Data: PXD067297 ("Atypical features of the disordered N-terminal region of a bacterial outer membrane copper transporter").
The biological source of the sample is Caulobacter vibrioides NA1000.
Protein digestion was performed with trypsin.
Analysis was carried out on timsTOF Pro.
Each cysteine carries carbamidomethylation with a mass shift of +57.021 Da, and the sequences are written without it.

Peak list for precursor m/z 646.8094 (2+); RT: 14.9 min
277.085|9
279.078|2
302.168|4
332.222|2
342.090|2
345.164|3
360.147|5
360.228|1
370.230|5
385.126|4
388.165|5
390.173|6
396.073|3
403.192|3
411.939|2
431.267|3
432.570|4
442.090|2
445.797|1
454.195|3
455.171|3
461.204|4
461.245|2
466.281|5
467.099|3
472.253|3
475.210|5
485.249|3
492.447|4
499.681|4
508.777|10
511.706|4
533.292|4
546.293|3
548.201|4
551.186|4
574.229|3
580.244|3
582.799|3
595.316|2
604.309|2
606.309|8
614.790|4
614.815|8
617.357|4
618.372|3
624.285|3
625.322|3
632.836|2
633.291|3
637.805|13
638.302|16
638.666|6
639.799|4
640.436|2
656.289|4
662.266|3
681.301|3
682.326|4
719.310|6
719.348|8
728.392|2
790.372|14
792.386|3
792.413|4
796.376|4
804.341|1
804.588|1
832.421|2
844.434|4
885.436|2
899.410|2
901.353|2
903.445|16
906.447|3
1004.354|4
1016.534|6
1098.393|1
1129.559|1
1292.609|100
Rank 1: EM(ox)ILADDEKGR
Match probability: 0.98
PTMs: oxidation on M2; Chemical formula: C52H89N15O21S; Bonds covered: 6 of 10; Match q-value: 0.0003; From protein: Pyruvate, phosphate dikinase (CCNA_01538, A0A0H3C7L8); Location: 597-607; Observed mass: 1291.604 Da; Stretches of unproven order: E1-M2, A5-D6, K9-R11
Annotation: 277.085 (b2+), 360.228 (y3+), 390.173 (b3+), 472.253 (y4-NH3+), 485.249 (b4-H2O+), 508.777 (y9++), 604.309 (y5+), 614.815 (prec-CH4SO++), 625.322 (b6-CH4SO+), 637.805 (prec-H2O++), 638.302 (prec-NH3++), 790.372 (y7+), 804.341 (b7+), 885.436 (y8-H2O+), 903.445 (y8+), 1016.534 (y9+), 1292.609 (prec+)